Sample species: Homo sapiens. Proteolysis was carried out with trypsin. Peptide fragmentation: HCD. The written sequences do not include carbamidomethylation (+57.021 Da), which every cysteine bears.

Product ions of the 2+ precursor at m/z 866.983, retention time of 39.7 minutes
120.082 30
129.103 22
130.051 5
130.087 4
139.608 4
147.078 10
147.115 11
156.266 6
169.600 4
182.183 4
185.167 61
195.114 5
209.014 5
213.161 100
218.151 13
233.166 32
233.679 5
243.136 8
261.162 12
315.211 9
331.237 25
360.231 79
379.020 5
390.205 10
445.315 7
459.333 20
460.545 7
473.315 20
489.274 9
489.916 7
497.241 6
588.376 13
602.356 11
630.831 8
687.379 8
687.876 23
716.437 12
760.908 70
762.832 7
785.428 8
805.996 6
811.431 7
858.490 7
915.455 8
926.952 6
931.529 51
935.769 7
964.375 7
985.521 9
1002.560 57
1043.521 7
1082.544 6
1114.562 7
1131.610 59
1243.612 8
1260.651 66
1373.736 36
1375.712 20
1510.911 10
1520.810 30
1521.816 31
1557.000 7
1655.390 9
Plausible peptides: {"IVFLEEASQQEKLAK": "99%"}
Elemental formula: C78H129N19O25 | Intensity explained: 78% | Source protein: Guanine deaminase (GDA, Q9Y2T3) | Position in protein: 42-56
Annotated peaks: y1 147.115 | y2 218.151 | y3 331.237 | y4 459.333 | y5 588.376 | y6 716.437 | y8 931.529 | y9 1002.560 | y10 1131.610 | y11 1260.651 | y11++ 630.831 | y12 1373.736 | y12++ 687.379 | y13 1520.810 | y13++ 760.908 | b2 213.161 | b3 360.231 | b4 473.315 | b5 602.356 | y1-H2O 129.103 | y1-NH3 130.087 | a2 185.167 | internal-FL-CO 233.166 | internal-LE 243.136 | internal-FL 261.162 | internal-FLE 390.205 | internal-VFLE 489.274 | imm F 120.082 | y13 isotope 1521.816